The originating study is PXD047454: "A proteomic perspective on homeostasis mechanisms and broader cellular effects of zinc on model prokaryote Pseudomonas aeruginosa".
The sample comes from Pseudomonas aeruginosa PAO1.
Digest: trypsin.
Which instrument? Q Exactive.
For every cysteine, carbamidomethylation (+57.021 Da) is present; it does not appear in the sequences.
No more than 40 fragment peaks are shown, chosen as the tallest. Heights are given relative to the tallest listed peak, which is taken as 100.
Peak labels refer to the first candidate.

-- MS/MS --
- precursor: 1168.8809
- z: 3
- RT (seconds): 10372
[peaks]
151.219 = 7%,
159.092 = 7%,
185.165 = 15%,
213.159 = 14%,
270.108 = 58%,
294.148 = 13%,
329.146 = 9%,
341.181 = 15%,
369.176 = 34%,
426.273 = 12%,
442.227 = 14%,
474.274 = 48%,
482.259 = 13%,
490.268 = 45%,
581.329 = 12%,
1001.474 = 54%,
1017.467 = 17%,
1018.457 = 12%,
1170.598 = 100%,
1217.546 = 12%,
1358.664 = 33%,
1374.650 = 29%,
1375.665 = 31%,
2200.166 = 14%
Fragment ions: 270.108 -> PGD internal, 1001.474 -> y8, 474.274 -> y4, 369.176 -> PGDV internal, 1375.665 -> b12+i, 1374.650 -> b12, 1017.467 -> y18(2+), 185.165 -> a2, 442.227 -> b4, 213.159 -> b2, 482.259 -> PGDVL internal, 1217.546 -> y10, 581.329 -> PGDVLV internal, 329.146 -> NDV internal, 159.092 -> imm(W)
Sequence: VINDVSEM(ox)DKVQPGDVLVSDMTDPDWEPVMK, probability 0.40; else VINDVSEMDKVQPGDVLVSDM(ox)TDPDWEPVMK, probability 0.15; else other, probability 0.45